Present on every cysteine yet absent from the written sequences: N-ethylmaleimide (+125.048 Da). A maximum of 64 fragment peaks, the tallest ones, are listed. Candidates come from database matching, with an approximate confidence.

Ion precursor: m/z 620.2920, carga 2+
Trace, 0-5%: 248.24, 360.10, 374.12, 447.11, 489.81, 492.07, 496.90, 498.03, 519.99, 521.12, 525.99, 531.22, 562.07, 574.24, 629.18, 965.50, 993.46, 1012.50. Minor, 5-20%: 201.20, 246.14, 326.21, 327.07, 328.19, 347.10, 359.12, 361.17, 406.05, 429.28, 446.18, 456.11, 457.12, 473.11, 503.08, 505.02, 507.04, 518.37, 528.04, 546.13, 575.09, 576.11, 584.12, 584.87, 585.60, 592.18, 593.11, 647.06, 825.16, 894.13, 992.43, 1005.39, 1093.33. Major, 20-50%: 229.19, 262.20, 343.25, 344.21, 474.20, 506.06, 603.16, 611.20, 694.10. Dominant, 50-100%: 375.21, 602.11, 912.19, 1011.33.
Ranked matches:
* VEVSMTSEETK, probability 0.99
Modified residues: none | Calculated mass: 1238.5700 Da | Share of listed intensity explained: 47% | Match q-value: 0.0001 | Neutral mass: 1238.569 Da | Residues whose order the peaks leave open: V1-E2
Ion assignments:
y4 506.06
y5 593.11
y6 694.10
y7 825.16
y8 912.19
y9 1011.33
b2 229.19
b3 328.19
b5 546.13
b6 647.06
b9 992.43
b10 1093.33
y3-H2O 359.12
y5-H2O 575.09
y5-NH3 576.11
y8-H2O 894.13
b5-H2O 528.04
b6-H2O 629.18
a2 201.20
precursor-H2O 2+ 611.20
y4 M+1 507.04
b9 M+1 993.46
y9 M+1 1012.50

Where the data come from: Digestion: trypsin. Fragmentation by CID; spectra measured on Orbitrap Fusion Lumos. The fragment scans are low resolution (about ±0.5 m/z).